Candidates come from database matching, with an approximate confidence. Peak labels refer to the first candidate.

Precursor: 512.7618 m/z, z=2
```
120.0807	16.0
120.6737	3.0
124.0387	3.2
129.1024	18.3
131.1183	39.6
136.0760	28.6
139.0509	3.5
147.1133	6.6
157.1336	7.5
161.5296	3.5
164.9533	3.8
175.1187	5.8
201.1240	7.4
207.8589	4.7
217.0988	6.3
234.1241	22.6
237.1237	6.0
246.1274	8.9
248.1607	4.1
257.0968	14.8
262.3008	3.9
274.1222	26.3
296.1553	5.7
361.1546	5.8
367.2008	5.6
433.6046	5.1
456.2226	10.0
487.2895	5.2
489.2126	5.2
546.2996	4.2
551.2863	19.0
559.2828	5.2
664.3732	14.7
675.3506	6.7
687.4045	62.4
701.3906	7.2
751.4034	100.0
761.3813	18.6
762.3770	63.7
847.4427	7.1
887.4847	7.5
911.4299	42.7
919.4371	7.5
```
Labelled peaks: 147.1133 [y1 +K], 248.1607 [y2 +T], 551.2863 [y5 +GM(ox)V], 664.3732 [y6 +L], 751.4034 [y7 +S], 911.4299 [y8 +C(cam)], 456.2226 [y8++], 274.1222 [b2 +LC(cam)], 361.1546 [b3 +S], 129.1024 [y1-H2O], 487.2895 [y5-CH4SO], 687.4045 [y7-CH4SO], 367.2008 [y7-H2O++], 246.1274 [a2]
Proposed peptides:
1. LC(cam)SLGM(ox)VTK (0.99)
Formula: C42H77N11O14S2 | Calculated monoisotopic mass: 1023.5093 Da | Share of listed intensity explained: 50% | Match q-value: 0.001 | Protein match: Saccharopine dehydrogenase-like oxidoreductase (LOC113496382, A0A7E5VSQ4) | Protein positions: 310-318 | Species: Trichoplusia ni | Neutral mass: 1023.509 Da | Residues the ladder does not order: G5-V7

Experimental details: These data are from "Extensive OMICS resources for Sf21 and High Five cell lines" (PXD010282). Species in the dataset: Spodoptera frugiperda and Trichoplusia ni. Recorded for this sample: strain: High Five; material: cells; extract: tryptic peptides, high pH reversed-phase prefractionated; method: MaxQuant Andromeda peak list, HCD FTMS. Enzymatic digestion was performed using trypsin. The software merged each recognised isotope cluster into one peak at charge 1.